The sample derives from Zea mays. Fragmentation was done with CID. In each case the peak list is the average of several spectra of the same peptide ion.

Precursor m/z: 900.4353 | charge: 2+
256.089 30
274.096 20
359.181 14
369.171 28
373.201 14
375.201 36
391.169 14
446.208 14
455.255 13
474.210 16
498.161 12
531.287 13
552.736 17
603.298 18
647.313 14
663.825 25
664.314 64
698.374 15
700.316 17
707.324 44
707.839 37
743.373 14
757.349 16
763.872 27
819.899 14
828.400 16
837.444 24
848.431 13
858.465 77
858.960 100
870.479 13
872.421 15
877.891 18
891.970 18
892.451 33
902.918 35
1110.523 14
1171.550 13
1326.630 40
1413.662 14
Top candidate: GSELSPENFVHLDMPK 90%
Calculated monoisotopic mass: 1798.8560 Da | Share of listed intensity explained: 36% | Cleavages seen: 7 of 15
Ion assignments: [(256.089, "b3-H2O+"), (274.096, "b3+"), (369.171, "b4-H2O+"), (375.201, "y3+"), (474.210, "b5+"), (603.298, "y5+"), (647.313, "b12-NH3++"), (663.825, "y11++"), (700.316, "b7+"), (707.324, "y12++"), (763.872, "y13++"), (819.899, "y14-NH3++"), (828.400, "y14++"), (1326.630, "y11+"), (1413.662, "y12+")]